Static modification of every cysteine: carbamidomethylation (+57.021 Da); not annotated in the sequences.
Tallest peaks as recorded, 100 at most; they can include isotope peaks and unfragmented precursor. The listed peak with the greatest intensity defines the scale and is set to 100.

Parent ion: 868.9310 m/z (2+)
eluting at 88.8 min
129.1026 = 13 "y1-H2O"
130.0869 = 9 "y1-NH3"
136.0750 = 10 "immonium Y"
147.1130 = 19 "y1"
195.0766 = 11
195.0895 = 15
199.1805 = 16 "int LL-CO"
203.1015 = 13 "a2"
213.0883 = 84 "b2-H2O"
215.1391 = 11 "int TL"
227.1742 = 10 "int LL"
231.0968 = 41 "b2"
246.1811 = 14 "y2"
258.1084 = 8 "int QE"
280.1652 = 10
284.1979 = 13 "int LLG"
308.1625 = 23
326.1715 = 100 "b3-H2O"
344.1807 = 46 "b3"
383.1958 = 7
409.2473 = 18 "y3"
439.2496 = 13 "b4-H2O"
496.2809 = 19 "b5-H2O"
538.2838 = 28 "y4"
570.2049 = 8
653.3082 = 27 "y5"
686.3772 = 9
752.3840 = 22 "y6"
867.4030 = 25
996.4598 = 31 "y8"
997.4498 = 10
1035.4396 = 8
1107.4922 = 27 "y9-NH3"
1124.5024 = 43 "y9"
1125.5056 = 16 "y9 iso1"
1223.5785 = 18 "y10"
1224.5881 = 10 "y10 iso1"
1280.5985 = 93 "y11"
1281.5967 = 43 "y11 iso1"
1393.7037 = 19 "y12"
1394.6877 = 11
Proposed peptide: ETLLGVQEDVDEYVK
Confidence: 99%
PTMs: none
Molecular formula: C76H121N17O29
Share of listed intensity explained: 86%
Protein's organism: Rattus norvegicus
Precursor neutral mass: 1735.847 Da
Stretches of unproven order: E1-T2, E8-D9

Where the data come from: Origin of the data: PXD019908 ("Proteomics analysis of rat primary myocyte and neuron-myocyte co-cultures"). The sample was sourced from Rattus norvegicus. The sample: material: neonatal cardiomyocyte and sympathetic neuron co-culture cells; treatment: co-culture with sympathetic stellate neurons. Enzyme: trypsin. Measured on Q Exactive.